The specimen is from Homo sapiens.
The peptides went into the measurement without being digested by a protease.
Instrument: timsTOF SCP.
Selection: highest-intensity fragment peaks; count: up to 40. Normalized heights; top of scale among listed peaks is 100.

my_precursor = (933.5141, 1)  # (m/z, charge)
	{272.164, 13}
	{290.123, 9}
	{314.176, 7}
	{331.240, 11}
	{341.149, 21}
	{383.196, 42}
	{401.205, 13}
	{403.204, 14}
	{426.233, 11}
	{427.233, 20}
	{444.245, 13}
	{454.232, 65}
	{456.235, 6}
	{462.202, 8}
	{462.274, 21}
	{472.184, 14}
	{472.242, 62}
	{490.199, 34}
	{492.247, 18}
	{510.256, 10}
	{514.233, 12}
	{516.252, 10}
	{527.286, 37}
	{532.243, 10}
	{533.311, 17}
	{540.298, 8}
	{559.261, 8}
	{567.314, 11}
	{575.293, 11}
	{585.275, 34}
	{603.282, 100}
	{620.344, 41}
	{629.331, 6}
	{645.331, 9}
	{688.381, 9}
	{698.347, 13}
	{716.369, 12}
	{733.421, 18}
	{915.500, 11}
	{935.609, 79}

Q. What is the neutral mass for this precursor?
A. Taking the proton mass 1.00728 off the m/z and then multiplying by 1 gives 932.507 Da.

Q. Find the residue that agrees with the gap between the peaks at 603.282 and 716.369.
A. A residue mass of 113.084, that of leucine or isoleucine (L/I), matches the observed gap of 113.087.

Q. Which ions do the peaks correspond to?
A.
mz,ion
331.240,y3 +LKA
462.274,y4 +M
533.311,y5 +A
620.344,y6 +S
733.421,y7 +I
314.176,b3 +AEI
401.205,b4 +S
472.242,b5 +A
603.282,b6 +M
716.369,b7 +L
383.196,b4-H2O
454.232,b5-H2O
585.275,b6-H2O
698.347,b7-H2O
444.245,a5
575.293,a6
688.381,a7
915.500,p-H2O
272.164,int(ISA)
290.123,int(SAM)
403.204,int(ISAM)

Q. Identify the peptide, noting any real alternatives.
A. AEISAMLKA (almost certain)

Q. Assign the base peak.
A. The annotation at m/z 603.282 is b6, which stands for the first 6 residues (AEISAM), charge 1+.

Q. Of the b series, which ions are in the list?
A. b3, b4, b5, b6 and b7.